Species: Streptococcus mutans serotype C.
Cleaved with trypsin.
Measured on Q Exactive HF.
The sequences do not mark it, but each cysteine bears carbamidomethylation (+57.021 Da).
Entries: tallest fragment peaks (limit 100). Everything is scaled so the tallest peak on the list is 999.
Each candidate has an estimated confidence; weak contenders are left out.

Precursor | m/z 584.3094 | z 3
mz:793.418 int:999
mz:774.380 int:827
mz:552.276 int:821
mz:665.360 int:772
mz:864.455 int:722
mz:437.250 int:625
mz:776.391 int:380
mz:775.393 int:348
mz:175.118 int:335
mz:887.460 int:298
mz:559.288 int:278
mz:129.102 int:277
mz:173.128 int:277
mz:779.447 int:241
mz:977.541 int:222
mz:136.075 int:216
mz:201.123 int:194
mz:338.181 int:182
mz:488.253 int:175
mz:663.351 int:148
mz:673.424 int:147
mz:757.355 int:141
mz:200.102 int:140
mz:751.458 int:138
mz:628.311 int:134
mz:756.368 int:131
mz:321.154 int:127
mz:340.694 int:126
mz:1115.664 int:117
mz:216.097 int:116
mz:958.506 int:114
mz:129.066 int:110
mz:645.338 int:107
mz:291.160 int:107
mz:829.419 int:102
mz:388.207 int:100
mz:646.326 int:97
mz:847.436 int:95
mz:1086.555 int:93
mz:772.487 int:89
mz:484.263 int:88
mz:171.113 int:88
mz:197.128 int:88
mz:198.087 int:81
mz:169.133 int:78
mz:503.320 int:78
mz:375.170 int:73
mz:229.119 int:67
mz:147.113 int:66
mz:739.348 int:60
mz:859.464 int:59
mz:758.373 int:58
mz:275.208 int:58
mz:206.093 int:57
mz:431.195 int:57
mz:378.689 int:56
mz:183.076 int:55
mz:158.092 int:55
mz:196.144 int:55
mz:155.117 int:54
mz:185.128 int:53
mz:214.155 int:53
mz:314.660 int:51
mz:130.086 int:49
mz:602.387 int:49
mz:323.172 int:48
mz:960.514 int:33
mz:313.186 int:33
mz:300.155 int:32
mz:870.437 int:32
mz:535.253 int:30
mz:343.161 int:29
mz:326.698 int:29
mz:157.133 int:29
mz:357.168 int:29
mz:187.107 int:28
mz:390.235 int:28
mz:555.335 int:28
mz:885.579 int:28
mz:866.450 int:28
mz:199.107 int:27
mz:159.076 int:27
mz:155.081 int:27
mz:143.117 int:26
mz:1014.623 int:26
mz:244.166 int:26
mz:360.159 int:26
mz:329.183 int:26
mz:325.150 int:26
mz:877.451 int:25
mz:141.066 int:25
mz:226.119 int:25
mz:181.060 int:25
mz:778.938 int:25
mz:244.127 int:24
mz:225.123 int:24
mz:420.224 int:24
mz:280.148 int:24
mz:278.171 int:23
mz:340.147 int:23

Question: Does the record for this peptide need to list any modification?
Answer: Modifications to report: none.

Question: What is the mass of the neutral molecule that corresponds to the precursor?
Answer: With 1.00728 as the proton mass, (m/z − 1.00728) × 3 = 1749.906 Da.

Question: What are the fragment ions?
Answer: 175.118 -> y1+ +R | 338.181 -> y2+ +Y | 437.250 -> y3+ +V | 552.276 -> y4+ +D | 665.360 -> y5+ +I | 793.418 -> y6+ +Q | 864.455 -> y7+ +A | 977.541 -> y8+ +L | 375.170 -> b3+ +KMD | 488.253 -> b4+ +L | 559.288 -> b5+ +A | 280.148 -> b5++ | 646.326 -> b6+ +S | 774.380 -> b7+ +Q | 887.460 -> b8+ +L | 958.506 -> b9+ +A | 1086.555 -> b10+ +Q | 158.092 -> y1-NH3+ | 321.154 -> y2-NH3+ | 420.224 -> y3-NH3+ | 535.253 -> y4-NH3+ | 776.391 -> y6-NH3+ | 388.207 -> y6-H2O++ | 847.436 -> y7-NH3+ | 960.514 -> y8-NH3+ | 628.311 -> b6-H2O+ | 314.660 -> b6-H2O++ | 756.368 -> b7-H2O+ | 757.355 -> b7-NH3+ | 378.689 -> b7-H2O++ | 870.437 -> b8-NH3+ | 859.464 -> a8+ | 141.066 -> int. AS-H2O | 157.133 -> int. LA-CO | 159.076 -> int. AS | 185.128 -> int. LA | 198.087 -> int. SQ-H2O | 200.102 -> int. AQ | 201.123 -> int. DL-CO | 216.097 -> int. SQ | 229.119 -> int. DL | 300.155 -> int. DLA | 313.186 -> int. QLA | 329.183 -> int. SQL | 360.159 -> int. MDL | 431.195 -> int. MDLA | 136.075 -> Y immonium

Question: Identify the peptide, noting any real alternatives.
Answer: KMDLASQLAQIDVYR (99%)

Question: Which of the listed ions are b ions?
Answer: b3, b4, b5, b6, b7, b8, b9 and b10.

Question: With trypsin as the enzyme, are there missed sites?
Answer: missed=1; after K1.

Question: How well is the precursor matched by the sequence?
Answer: The calculated m/z comes out at 584.3101, for an error of -1.1 ppm.

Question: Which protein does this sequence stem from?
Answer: 3-hydroxy-3-methylglutaryl coenzyme A reductase (IGS65_003485, A0AAX1K533), residues 247 to 261.